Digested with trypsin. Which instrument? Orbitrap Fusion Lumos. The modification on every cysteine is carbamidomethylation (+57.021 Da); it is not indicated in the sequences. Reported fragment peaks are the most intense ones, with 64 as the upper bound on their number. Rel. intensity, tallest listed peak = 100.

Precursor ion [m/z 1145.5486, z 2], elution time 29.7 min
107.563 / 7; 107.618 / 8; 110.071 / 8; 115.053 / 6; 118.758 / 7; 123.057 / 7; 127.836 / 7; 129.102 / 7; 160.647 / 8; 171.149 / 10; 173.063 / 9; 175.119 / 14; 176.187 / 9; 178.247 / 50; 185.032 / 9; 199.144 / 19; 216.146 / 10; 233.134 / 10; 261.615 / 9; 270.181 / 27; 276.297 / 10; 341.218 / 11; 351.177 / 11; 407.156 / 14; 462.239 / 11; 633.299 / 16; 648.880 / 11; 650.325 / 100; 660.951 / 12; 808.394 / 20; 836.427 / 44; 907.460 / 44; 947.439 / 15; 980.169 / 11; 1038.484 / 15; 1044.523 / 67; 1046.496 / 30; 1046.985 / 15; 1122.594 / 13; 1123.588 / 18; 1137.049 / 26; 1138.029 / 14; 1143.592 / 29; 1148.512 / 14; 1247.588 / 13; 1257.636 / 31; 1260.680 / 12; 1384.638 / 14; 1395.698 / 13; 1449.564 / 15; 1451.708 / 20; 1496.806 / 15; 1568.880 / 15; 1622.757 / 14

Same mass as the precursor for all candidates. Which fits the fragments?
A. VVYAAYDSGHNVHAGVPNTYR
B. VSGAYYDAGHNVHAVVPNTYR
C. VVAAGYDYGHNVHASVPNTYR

Result: C, VVAAGYDYGHNVHASVPNTYR.

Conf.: confident
Annotated peaks: Imm-H 110.071; a2+ 171.149; y1+ 175.119; b2+ 199.144; b3+ 270.181; b4+ 341.218; int. HNV 351.177; int. AGYD 407.156; y5-NH3+ 633.299; y5+ 650.325; y7+ 836.427; y8+ 907.460; y9+ 1044.523; precursor-NH3++ 1137.049; y10+ 1143.592; y11+ 1257.636; y13+ 1451.708; b16-H2O+ 1622.757